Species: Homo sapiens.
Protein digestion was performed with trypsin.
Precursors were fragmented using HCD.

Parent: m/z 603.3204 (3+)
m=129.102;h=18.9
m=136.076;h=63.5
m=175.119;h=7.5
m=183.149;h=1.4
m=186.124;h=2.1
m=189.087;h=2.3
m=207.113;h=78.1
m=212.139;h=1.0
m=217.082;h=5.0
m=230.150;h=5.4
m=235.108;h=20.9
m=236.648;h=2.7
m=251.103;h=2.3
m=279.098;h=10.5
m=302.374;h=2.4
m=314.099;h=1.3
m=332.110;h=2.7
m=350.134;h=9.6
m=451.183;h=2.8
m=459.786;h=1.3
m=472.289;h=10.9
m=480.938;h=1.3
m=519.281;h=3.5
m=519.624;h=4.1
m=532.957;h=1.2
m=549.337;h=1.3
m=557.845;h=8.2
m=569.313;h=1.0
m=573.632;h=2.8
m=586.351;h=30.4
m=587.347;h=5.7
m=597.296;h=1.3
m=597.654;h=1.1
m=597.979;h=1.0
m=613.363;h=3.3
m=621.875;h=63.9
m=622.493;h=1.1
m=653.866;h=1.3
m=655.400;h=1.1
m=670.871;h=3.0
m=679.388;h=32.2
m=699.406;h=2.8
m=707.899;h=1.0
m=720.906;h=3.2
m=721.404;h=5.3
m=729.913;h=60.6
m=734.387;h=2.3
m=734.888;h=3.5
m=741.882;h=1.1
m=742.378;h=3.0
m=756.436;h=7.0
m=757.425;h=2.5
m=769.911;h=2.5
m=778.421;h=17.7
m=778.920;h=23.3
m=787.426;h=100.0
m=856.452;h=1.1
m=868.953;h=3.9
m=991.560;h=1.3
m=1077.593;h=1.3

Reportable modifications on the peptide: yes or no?
The answer is no.

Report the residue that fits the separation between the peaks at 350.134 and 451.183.
Between the peaks lies a gap of 101.049, matching threonine (T), for which the residue mass is 101.048.

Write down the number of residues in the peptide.
The peptide has 16 residues.

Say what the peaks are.
y1+ +R at 175.119, y7++ at 459.786, y9++ +PV at 557.845, y10++ +G at 586.351, y11++ +A at 621.875, y12++ +D at 679.388, y13++ +T at 729.913, y14++ +D at 787.426, y15++ +Y at 868.953, b2+ +AY at 235.108, b3+ +D at 350.134, b4+ +T at 451.183, y5-NH3+ at 655.400, y9-NH3++ at 549.337, y11-NH3++ at 613.363, y12-NH3++ at 670.871, y13-H2O++ at 720.906, y13-NH3++ at 721.404, y14-H2O++ at 778.421, y14-NH3++ at 778.920, a2+ at 207.113, int. DT-CO at 189.087, int. DT at 217.082, int. YD-CO at 251.103, int. YD at 279.098, int. DTD-H2O at 314.099, int. DTD at 332.110, imm. Y at 136.076

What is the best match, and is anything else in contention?
AYDTDAGPVFVKVNRR (high)